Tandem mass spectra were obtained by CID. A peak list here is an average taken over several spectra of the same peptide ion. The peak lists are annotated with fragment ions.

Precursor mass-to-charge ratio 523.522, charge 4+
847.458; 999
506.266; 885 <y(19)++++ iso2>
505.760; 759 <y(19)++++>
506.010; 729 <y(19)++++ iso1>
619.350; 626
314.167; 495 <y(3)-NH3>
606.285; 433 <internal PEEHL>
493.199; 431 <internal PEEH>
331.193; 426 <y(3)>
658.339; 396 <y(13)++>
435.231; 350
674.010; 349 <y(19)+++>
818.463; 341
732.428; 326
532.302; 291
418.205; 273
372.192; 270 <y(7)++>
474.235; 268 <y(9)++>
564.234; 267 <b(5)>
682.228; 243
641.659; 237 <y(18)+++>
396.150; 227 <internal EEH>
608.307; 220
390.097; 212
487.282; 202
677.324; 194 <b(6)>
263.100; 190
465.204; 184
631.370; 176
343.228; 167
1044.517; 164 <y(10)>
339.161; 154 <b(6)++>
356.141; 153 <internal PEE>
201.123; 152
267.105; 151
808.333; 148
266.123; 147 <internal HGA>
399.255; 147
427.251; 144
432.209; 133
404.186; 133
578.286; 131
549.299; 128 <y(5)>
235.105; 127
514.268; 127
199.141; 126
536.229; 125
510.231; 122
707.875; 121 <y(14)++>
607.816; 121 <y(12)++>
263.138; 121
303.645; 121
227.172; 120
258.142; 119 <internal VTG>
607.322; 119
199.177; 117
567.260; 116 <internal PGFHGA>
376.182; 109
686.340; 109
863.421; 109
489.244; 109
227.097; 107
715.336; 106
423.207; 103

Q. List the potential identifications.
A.
- APEEHLVTGLPGFHGAFPSK, 99%